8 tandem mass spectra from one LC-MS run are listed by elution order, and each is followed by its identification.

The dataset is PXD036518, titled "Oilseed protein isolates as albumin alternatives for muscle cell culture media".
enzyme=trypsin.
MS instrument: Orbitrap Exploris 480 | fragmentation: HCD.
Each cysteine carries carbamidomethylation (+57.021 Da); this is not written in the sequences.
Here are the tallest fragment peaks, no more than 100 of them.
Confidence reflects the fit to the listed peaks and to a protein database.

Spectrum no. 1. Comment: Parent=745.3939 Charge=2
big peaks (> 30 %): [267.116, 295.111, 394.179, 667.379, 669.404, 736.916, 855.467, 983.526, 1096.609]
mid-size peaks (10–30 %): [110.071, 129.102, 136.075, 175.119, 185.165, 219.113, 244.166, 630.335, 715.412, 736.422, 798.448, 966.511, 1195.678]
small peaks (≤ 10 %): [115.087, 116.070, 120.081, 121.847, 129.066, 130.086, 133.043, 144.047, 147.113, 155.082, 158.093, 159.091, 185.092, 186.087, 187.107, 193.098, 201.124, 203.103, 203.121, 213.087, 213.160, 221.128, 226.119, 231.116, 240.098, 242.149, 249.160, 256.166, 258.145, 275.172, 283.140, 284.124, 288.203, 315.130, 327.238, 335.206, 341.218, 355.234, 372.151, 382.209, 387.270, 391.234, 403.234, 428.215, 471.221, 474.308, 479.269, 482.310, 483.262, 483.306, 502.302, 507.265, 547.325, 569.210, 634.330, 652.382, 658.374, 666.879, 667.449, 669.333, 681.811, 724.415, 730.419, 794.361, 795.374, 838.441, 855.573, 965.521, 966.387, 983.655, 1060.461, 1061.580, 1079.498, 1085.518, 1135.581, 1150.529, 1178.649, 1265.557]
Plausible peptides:
- YMVIQGEPNAVIR [0.99]
PTMs: none; Order not shown by the fragments: Y1-M2, P8-A10
Assignments:
175.12 y1
288.20 y2
387.27 y3
669.40 y6
335.21 y6^2+
798.45 y7
855.47 y8
983.53 y9
1096.61 y10
1195.68 y11
295.11 b2
394.18 b3
507.27 b4
158.09 y1-NH3
652.38 y6-NH3
838.44 y8-NH3
965.52 y9-H2O
483.26 y9-H2O^2+
1178.65 y11-NH3
267.12 a2
479.27 a4
185.17 internal VI-CO
186.09 internal QG
203.12 internal MV-CO
213.16 internal VI
231.12 internal MV
242.15 internal IQ
283.14 internal PNA
284.12 internal GEP
315.13 internal QGE
341.22 internal VIQ
382.21 internal PNAV
428.22 internal IQGE
136.08 Imm-Y

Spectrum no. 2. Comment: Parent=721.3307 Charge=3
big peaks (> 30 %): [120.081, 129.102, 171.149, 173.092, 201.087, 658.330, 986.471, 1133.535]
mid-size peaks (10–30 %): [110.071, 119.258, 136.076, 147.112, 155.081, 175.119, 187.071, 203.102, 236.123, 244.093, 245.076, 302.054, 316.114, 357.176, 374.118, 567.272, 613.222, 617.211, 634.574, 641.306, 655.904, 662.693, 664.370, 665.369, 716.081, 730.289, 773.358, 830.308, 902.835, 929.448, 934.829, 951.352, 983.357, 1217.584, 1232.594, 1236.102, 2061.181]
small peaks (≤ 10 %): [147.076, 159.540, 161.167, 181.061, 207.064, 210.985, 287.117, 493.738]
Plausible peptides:
- AEDEEGGELVFGGVDPNHYK [0.90]
PTMs: none; Source protein: (rape) hypothetical protein (BnaA09g47450D, A0A078HBF3); Order not shown by the fragments: A1-E2, E4-L9, G13-V14, P16-Y19
Assignments:
147.11 y1
658.33 y5
773.36 y6
929.45 y8
986.47 y9
493.74 y9^2+
1133.54 y10
567.27 y10^2+
1232.59 y11
201.09 b2
316.11 b3
129.10 y1-H2O
147.08 y2-NH3^2+
641.31 y5-NH3
173.09 a2
187.07 internal EG
244.09 internal EGG
245.08 internal ED
357.18 internal GGEL
374.12 internal EDE
110.07 Imm-H
120.08 Imm-F
136.08 Imm-Y

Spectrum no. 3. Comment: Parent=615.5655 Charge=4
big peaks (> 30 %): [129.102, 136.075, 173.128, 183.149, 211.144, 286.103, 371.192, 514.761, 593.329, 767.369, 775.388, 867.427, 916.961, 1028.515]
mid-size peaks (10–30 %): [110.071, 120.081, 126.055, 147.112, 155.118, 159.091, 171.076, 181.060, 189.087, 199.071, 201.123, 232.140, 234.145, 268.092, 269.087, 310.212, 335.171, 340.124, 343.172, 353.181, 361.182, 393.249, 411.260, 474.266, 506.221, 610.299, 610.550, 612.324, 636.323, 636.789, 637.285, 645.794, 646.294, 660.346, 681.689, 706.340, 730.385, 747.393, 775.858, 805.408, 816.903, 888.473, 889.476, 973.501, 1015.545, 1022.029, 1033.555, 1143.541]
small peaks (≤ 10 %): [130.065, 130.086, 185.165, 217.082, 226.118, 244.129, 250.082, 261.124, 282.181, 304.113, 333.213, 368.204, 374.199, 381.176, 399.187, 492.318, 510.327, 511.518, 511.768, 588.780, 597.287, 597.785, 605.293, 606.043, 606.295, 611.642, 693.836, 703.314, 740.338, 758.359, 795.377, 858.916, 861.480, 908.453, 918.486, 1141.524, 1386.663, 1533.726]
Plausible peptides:
- ESSIPLVTVFDKDPSNHPYVSK [0.99]
PTMs: none; Order not shown by the fragments: E1-S2, P14-N16, P18-Y19
Assignments:
147.11 y1
234.15 y2
333.21 y3
593.33 y5
730.39 y6
1028.52 y9
514.76 y9^2+
1143.54 y10
636.32 y11^2+
1386.66 y12
693.84 y12^2+
1533.73 y13
767.37 y13^2+
816.90 y14^2+
867.43 y15^2+
916.96 y16^2+
611.64 y16^3+
973.50 y17^2+
1022.03 y18^2+
681.69 y18^3+
217.08 b2
304.11 b3
129.10 y1-H2O
130.09 y1-NH3
758.36 y13-H2O^2+
858.92 y15-NH3^2+
908.45 y16-NH3^2+
199.07 b2-H2O
286.10 b3-H2O
399.19 b4-H2O
189.09 a2
310.21 internal PLV
411.26 internal SIPL
506.22 internal FDKD
510.33 internal PLVTV
110.07 Imm-H
120.08 Imm-F
136.08 Imm-Y

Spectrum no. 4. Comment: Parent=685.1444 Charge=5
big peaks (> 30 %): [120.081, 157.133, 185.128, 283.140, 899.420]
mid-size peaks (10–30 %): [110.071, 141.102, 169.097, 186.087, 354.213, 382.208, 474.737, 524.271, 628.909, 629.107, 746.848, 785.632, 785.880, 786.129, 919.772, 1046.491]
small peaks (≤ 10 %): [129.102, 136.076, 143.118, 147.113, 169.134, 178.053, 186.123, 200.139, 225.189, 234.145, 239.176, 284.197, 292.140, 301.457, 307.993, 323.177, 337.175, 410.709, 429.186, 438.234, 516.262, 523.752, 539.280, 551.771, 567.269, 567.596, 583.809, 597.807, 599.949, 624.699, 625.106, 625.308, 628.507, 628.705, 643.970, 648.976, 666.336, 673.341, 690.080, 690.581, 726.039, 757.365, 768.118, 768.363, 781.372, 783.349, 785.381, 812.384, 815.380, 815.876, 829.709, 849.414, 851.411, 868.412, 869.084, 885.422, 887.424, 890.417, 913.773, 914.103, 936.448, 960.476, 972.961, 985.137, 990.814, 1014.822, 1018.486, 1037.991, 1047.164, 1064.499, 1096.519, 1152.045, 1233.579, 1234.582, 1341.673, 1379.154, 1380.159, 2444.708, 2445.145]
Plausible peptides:
- IAVPANVPGHFQVFFPAHSGFHQSYFTGFSK [0.99]
PTMs: none; Source protein: (rape) hypothetical protein (BnaA01g24560D, A0A078H9R3); Order not shown by the fragments: I1-A2, P4-A5, N6-V7, F11-V13, S19-H22, Y25-F26, G28-F29
Assignments:
147.11 y1
234.15 y2
438.23 y4
539.28 y5
849.41 y7
936.45 y8
1064.50 y9
746.85 y13^2+
815.38 y14^2+
567.60 y15^3+
899.42 y16^2+
599.95 y16^3+
972.96 y17^2+
648.98 y17^3+
1046.49 y18^2+
1233.58 y21^2+
868.41 y22^3+
887.42 y23^3+
1379.15 y24^2+
919.77 y24^3+
990.81 y26^3+
628.51 y28^5+
185.13 b2
284.20 b3
129.10 y1-H2O
523.75 y9-H2O^2+
890.42 y16-H2O^2+
157.13 a2
141.10 internal PA-CO
169.10 internal PA
186.09 internal AN
283.14 internal PAN
292.14 internal PGH
382.21 internal VPAN
429.19 internal HSGF
567.27 internal PGHFQ
666.34 internal PGHFQV
110.07 Imm-H
120.08 Imm-F
136.08 Imm-Y
628.71 y28^5+ iso1
628.91 y28^5+ iso2
629.11 y28^5+ iso3
815.88 y14^2+ iso1

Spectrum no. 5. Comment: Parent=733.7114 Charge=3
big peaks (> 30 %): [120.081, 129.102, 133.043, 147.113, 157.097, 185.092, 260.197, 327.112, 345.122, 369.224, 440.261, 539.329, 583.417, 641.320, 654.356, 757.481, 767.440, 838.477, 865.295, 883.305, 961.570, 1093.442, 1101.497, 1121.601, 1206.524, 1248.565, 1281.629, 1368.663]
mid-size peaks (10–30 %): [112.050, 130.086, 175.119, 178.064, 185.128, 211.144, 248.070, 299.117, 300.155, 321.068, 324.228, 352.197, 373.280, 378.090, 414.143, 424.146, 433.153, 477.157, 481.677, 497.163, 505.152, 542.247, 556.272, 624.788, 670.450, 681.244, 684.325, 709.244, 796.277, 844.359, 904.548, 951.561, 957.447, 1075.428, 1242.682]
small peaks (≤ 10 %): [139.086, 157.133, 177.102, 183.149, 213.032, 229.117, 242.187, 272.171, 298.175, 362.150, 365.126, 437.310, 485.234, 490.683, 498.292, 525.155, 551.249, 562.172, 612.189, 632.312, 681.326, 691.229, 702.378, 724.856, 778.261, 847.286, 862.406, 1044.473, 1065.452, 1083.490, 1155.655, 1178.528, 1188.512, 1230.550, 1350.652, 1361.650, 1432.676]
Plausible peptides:
- VGEGAAAQCISGFIALDVAPPR [0.99]
PTMs: only the fixed ones; Order not shown by the fragments: V1-G2, E3-A6
Assignments:
175.12 y1
272.17 y2
369.22 y3
440.26 y4
539.33 y5
654.36 y6
767.44 y7
838.48 y8
951.56 y9
1155.66 y11
1242.68 y12
157.10 b2
485.23 b6
556.27 b7
684.33 b8
844.36 b9
957.45 b10
1044.47 b11
1101.50 b12
1248.57 b13
1361.65 b14
1432.68 b15
352.20 y3-NH3
139.09 b2-H2O
1083.49 b12-H2O
1230.55 b13-H2O
129.10 a2
300.16 internal ALD
120.08 Imm-F
133.04 Imm-C(cam)

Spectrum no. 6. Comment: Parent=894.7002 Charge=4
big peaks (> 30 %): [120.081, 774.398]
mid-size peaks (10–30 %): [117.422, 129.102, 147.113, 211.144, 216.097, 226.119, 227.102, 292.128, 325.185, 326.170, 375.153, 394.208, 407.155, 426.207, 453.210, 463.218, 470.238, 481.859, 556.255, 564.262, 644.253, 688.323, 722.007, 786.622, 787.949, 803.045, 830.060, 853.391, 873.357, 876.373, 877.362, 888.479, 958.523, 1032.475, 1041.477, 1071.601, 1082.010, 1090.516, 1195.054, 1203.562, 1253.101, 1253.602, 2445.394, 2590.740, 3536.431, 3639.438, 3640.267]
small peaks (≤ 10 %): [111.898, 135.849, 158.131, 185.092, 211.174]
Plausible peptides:
- QSLLESLTEHVNANHEYDVPEVIALPITGGSDK [0.90]
PTMs: none; Order not shown by the fragments: Q1-S2, L3-V19, P20-E21, A24-L25, P26-I27, G29-D32
Assignments:
147.11 y1
463.22 y5
564.26 y6
774.40 y8
958.52 y10
1071.60 y11
216.10 b2
1090.52 b19^2+
1203.56 b21^2+
1253.10 b22^2+
129.10 y1-H2O
1032.48 b18-NH3^2+
1082.01 b19-NH3^2+
1195.05 b21-NH3^2+
326.17 internal VPE
1253.60 b22^2+ iso1

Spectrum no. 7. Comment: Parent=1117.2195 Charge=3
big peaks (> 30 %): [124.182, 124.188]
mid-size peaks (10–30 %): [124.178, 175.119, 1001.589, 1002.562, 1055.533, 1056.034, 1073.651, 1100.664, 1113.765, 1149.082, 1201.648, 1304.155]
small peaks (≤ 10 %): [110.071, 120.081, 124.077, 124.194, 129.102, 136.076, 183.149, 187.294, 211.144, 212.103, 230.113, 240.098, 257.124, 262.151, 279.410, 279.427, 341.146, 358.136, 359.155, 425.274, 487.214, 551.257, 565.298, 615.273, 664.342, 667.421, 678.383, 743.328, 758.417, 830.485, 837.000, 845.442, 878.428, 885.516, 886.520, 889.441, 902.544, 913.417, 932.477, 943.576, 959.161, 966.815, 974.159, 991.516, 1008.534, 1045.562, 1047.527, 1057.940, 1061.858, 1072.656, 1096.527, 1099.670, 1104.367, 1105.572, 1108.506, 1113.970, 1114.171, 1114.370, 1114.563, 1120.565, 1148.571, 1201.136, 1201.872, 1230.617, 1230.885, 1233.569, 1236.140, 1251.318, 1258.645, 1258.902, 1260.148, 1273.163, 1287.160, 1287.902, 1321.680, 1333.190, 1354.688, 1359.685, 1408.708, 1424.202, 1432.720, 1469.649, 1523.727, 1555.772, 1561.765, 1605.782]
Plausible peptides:
- TQEQQQPLTWPSGKNAFSGFDPNIIAEAFK [0.90]
PTMs: none; Order not shown by the fragments: T1-Q2, P7-T9, P11-A16, G19-D21, P22-I24, A26-K30
Assignments:
565.30 y5
678.38 y6
1002.56 y9
1321.68 y12
1408.71 y13
1555.77 y14
1055.53 y20^2+
1148.57 y21^2+
1304.16 y24^2+
230.11 b2
359.16 b3
487.21 b4
615.27 b5
743.33 b6
129.10 y1-H2O
1359.69 y25-NH3^2+
212.10 b2-H2O
341.15 b3-H2O
120.08 Imm-F
1056.03 y20^2+ iso1

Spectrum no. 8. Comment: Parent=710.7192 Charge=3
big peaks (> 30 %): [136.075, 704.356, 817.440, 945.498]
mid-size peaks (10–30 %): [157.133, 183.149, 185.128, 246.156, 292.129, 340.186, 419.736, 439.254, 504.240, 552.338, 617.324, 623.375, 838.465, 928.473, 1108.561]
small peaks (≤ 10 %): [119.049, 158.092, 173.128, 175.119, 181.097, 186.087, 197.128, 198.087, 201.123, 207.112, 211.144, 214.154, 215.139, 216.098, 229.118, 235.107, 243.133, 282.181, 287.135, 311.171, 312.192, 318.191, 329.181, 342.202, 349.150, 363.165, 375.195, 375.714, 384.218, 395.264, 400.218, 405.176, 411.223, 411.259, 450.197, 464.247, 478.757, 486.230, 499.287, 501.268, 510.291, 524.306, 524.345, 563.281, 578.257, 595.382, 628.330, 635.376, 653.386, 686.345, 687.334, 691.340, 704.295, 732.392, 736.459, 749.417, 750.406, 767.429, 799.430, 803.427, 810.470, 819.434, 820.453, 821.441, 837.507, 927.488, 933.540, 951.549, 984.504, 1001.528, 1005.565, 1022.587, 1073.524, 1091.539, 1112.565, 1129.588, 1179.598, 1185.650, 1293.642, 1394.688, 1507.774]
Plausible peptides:
- ALPLEVLTNAYQISLEEAR [0.99]
PTMs: none; Order not shown by the fragments: A1-L2
Assignments:
175.12 y1
246.16 y2
375.20 y3
504.24 y4
617.32 y5
704.36 y6
817.44 y7
945.50 y8
1108.56 y9
1179.60 y10
1293.64 y11
1394.69 y12
1507.77 y13
185.13 b2
282.18 b3
395.26 b4
524.31 b5
623.38 b6
736.46 b7
837.51 b8
951.55 b9
1022.59 b10
1185.65 b11
158.09 y1-NH3
486.23 y4-H2O
686.35 y6-H2O
687.33 y6-NH3
799.43 y7-H2O
400.22 y7-H2O^2+
927.49 y8-H2O
928.47 y8-NH3
464.25 y8-H2O^2+
1091.54 y9-NH3
933.54 b9-H2O
1005.57 b10-NH3
157.13 a2
595.38 a6
173.13 internal IS-CO
183.15 internal LP-CO
186.09 internal NA
197.13 internal LT-H2O
198.09 internal TN-H2O
201.12 internal IS
207.11 internal AY-CO
211.14 internal LP
215.14 internal LT
216.10 internal TN
229.12 internal EV
235.11 internal AY
243.13 internal LE
287.14 internal TNA
292.13 internal YQ
311.17 internal LTN-H2O
329.18 internal LTN
340.19 internal PLE
342.20 internal LEV
349.15 internal NAY
363.17 internal AYQ
439.25 internal PLEV
450.20 internal TNAY
552.34 internal PLEVL
653.39 internal PLEVLT
136.08 Imm-Y